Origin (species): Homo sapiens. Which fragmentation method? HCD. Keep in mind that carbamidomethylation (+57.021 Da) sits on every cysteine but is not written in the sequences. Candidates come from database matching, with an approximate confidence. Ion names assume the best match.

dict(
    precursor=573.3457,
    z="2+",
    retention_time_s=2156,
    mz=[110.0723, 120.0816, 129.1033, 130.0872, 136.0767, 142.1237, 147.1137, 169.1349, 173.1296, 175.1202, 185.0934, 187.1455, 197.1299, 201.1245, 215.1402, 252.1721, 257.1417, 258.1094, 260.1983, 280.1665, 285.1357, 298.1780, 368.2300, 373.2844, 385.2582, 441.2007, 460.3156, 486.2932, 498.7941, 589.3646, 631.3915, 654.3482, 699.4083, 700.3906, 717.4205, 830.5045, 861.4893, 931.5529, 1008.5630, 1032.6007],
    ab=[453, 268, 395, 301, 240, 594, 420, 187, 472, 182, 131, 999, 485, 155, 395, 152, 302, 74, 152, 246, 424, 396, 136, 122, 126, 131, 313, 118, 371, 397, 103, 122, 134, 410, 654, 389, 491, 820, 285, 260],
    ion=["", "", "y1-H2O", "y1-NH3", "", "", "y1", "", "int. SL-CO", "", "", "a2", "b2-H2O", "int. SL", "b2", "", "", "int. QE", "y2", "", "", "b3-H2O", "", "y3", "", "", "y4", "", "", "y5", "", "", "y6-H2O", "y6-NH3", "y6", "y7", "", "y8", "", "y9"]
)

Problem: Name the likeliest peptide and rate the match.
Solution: ITTLQESLIK
Chance of being right: 99%

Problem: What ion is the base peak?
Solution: m/z 187.1455 is a2: the first 2 residues (IT), charge 1+, minus CO.

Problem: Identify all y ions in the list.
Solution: y1, y2, y3, y4, y5, y6, y7, y8 and y9.

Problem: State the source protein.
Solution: piRNA biogenesis protein EXD1 (EXD1, Q8NHP7), residues 201 to 210.